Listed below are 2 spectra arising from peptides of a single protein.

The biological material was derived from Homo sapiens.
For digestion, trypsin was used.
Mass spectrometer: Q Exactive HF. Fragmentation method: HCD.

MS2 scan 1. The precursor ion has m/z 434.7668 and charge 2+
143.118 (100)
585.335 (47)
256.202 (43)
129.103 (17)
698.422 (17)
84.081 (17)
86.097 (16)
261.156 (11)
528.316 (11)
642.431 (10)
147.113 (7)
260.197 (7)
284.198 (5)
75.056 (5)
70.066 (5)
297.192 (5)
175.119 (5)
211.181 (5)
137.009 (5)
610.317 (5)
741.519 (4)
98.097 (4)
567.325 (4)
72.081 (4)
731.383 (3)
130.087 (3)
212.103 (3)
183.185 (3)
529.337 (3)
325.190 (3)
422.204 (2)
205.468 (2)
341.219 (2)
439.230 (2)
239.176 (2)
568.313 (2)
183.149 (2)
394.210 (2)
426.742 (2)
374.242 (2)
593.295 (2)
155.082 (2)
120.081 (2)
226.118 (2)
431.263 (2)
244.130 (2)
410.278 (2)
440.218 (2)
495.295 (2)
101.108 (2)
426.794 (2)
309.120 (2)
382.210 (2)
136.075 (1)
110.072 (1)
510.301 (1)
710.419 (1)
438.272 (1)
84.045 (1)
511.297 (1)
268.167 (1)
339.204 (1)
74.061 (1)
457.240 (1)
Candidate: [Carbamidomethyl]-ILGPGLNK (prob. 0.85) or other (prob. 0.15)
Peak assignments:
Imm-P	70.066
Imm-K-17	84.081
Imm-L/I	86.097
Imm-K	101.108
y1-18	129.103
y1-17	130.087
a1	143.118
y1	147.113
internal-GP	155.082
internal-GPG	212.103
y2-17	244.130
a2	256.202
y2	261.156
internal-LGP	268.167
b2	284.198
internal-LGPG	325.190
b3	341.219
y3	374.242
internal-PGLN	382.210
a4	410.278
y4	431.263
b4	438.272
b5	495.295
y5	528.316
y6-17	568.313
y6	585.335
y7	698.422

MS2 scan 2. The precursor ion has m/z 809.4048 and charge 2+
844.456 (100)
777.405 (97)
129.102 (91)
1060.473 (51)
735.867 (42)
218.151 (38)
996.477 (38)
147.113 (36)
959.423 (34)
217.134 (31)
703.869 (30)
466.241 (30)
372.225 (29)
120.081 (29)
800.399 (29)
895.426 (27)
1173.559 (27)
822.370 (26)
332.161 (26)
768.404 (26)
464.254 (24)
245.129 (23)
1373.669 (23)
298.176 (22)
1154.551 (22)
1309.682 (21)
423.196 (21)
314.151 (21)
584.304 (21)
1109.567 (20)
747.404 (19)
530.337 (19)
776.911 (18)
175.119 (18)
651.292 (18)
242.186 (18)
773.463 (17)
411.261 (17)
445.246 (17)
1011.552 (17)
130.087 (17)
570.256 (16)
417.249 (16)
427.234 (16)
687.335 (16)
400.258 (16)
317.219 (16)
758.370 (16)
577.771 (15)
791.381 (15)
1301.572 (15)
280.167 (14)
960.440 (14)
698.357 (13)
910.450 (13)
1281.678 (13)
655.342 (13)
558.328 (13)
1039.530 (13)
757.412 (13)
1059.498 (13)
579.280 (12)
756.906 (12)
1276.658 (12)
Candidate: FPSLLTHNEN[Deamidated]M[Oxidation]VAK (prob. 0.98)
Peak assignments:
Imm-F	120.081
y1-18	129.102
y1-17	130.087
y1	147.113
a2	217.134
y2	218.151
b2	245.129
internal-PSL-18	280.167
internal-PSL	298.176
b3-18	314.151
y3	317.219
b3	332.161
y4-64	400.258
internal-PSLL	411.261
a4	417.249
b4-18	427.234
b4	445.246
y4	464.254
internal-LTHN	466.241
a5	530.337
b5	558.328
b10^2+	577.771
y5	579.280
b11^2+	651.292
y12-64^2+	655.342
y12^2+	687.335
y13-64^2+	703.869
y13^2+	735.867
y7-64	758.370
precursor-64^2+	777.405
precursor-18^2+	800.399
y7	822.370
y8-64	895.426
y8	959.423
y9-64	996.477
b9	1039.530
y9	1060.473
b10	1154.551
y10	1173.559
b11	1301.572
y12-64	1309.682
y12	1373.669

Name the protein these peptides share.
Large ribosomal subunit protein uL1 (RPL10A, P62906).

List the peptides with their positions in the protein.
ILGPGLNK (123-130), FPSLLTHNENMVAK (134-147).

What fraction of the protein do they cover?
Sequence coverage is 10% (22 of 217 residues).